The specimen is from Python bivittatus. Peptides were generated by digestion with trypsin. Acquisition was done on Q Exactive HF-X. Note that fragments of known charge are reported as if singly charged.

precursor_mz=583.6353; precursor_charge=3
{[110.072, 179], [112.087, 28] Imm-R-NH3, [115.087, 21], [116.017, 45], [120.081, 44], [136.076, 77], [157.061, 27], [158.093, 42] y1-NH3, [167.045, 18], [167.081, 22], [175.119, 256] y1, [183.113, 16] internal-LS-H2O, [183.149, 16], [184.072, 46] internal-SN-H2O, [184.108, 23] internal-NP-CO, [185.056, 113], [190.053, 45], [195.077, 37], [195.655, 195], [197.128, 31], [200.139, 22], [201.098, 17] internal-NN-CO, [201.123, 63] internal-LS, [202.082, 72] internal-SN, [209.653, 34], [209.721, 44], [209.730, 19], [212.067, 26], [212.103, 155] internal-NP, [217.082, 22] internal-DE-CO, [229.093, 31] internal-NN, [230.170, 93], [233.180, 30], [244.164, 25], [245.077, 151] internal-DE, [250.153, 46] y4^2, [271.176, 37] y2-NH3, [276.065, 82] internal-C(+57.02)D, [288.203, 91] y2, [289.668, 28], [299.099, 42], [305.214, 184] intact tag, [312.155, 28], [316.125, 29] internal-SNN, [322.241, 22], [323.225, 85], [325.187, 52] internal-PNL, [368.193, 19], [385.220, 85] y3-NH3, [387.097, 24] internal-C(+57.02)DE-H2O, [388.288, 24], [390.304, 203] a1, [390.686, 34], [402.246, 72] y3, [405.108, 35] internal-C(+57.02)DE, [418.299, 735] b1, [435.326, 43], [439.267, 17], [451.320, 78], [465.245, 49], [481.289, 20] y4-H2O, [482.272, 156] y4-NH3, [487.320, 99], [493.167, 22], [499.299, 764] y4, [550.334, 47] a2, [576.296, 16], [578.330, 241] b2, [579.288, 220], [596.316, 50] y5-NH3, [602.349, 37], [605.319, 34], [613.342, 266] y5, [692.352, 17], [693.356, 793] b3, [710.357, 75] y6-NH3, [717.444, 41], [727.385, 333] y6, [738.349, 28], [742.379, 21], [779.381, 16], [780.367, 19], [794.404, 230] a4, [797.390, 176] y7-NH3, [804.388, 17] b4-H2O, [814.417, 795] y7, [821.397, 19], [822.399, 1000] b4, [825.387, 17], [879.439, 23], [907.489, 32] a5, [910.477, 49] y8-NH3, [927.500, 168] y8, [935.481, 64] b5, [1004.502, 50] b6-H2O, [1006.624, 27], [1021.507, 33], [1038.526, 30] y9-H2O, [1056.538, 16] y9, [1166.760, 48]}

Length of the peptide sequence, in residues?
12 residues long.

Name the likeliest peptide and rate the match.
(+304.21)-IC(+57.02)DELSNNPNLR
Posterior probability: 0.99
Close rivals: n/a

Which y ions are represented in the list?
y1, y2, y3, y4, y5, y6, y7, y8 and y9.